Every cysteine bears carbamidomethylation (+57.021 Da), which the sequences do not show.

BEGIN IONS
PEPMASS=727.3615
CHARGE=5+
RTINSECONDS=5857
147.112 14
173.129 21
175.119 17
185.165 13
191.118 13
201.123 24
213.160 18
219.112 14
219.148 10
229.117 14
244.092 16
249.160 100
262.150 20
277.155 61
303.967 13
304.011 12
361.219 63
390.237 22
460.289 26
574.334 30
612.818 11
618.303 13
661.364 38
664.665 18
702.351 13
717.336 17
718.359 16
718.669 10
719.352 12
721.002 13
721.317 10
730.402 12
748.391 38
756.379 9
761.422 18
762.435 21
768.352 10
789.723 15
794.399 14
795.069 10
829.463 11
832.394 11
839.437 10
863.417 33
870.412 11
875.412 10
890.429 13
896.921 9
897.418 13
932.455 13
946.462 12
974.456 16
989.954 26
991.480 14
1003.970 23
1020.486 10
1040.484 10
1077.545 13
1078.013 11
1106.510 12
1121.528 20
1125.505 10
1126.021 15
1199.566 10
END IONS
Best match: LYLVFPHDSSALSSSFHHLQLFDQDSSNVVSR - 90%
Modified residues: none
Formula: C163H242N44O51
Calculated monoisotopic mass: 3631.7696 Da
Mass error: +0.4 ppm
Intensity explained: 53%
Bonds covered: 13 of 31
Protein match: TBC1 domain family member 17 (TBC1D17, F1N196)
Location: 183-214
Observed mass: 3631.771 Da
Assigned peaks: int. LS-CO at 173.129, y1 at 175.119, int. LV-CO at 185.165, int. LS at 201.123, int. LV at 213.160, int. DQ at 244.092, a2 at 249.160, y2 at 262.150, b2 at 277.155, y3 at 361.219, b3 at 390.237, y4 at 460.289, y5 at 574.334, y6 at 661.364, y7 at 748.391, b20+++ at 756.379, y8 at 863.417, y16-H2O++ at 932.455, y9-NH3 at 974.456, y9 at 991.480, b27+++ at 1020.486, y10 at 1106.510

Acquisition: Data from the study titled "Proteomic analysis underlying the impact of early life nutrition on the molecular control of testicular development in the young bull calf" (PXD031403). organism=Bos taurus. Holstein bull calves were fed a high or moderate plane of nutrition for the first 12 weeks of life. Testes parenchyma proteomes were compared to see how early life nutrition affects testicular development. The digest was prepared with trypsin. Acquired on Q Exactive with HCD.